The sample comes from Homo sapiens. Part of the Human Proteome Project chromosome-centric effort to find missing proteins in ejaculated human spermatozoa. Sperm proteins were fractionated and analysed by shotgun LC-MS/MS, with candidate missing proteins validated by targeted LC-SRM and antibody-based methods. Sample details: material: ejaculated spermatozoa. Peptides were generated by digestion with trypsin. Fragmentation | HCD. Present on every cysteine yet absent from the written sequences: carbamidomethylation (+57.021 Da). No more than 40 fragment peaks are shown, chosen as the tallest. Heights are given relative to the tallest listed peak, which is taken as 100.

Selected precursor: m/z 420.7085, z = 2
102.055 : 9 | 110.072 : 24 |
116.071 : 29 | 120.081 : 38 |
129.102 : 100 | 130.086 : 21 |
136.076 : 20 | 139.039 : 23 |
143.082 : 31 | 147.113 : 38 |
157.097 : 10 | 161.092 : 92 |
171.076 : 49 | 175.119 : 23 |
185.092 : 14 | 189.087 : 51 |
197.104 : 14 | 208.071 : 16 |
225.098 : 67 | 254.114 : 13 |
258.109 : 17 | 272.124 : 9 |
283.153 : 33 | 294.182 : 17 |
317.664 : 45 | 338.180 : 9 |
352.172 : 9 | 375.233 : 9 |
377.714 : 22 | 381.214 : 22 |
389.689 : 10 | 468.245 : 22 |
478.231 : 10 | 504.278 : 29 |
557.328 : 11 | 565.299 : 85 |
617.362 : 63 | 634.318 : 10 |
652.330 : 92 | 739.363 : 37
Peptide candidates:
  TSSPSSFK (almost certain)
Calculated monoisotopic mass: 839.4025 Da; Explained intensity: 66%; Order not shown by the fragments: none
Ion assignments:
y1-H2O	129.102
y6	652.330
a2	161.092
y5	565.299
b2	189.087
b2-H2O	171.076
y6-H2O²⁺	317.664
y1	147.113
immonium F	120.081
y7	739.363
y5²⁺	283.153
y4	468.245
y3	381.214
y1-NH3	130.086
b3-H2O	258.109
y2	294.182
SP internal	185.092
SSP-H2O internal	254.114
y6-H2O	634.318
SP-CO internal	157.097
SSP internal	272.124